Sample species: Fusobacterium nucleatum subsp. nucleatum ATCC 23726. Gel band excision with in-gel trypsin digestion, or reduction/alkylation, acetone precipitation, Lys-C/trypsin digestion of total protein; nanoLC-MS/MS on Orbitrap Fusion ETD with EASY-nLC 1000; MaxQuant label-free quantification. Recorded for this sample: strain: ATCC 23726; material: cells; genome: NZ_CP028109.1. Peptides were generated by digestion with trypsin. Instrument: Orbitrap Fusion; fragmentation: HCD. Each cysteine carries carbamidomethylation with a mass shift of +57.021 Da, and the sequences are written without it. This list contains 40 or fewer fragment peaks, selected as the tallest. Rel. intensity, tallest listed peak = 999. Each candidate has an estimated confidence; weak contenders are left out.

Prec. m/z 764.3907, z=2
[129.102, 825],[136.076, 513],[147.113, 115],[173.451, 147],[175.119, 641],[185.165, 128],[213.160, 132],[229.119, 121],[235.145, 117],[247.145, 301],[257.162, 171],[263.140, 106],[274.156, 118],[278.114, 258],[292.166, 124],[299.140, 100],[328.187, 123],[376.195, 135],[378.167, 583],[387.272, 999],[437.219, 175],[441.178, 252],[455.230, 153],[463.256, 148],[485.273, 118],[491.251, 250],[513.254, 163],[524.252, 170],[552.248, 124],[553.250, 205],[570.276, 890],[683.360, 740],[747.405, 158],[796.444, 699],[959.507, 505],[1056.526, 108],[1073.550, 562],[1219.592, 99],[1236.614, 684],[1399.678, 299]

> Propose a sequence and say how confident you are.
KYYNYLIGHNSR, secure

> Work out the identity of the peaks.
175.119 [y1+], 376.195 [y3+], 513.254 [y4+], 570.276 [y5+], 683.360 [y6+], 796.444 [y7+], 959.507 [y8+], 1073.550 [y9+], 1236.614 [y10+], 1399.678 [y11+], 292.166 [b2+], 455.230 [b3+], 553.250 [y5-NH3+], 1056.526 [y9-NH3+], 1219.592 [y10-NH3+], 274.156 [b2-H2O+], 437.219 [b3-H2O+], 552.248 [b4-NH3+], 278.114 [int(YN)], 441.178 [int(YYN)], 136.076 [Imm-Y]

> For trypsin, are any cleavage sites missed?
The chain stayed uncut after K1, which makes 1.

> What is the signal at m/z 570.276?
The ion y5+ accounts for m/z 570.276: the last 5 residues (GHNSR), charge 1+.

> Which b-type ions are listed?
b2 and b3.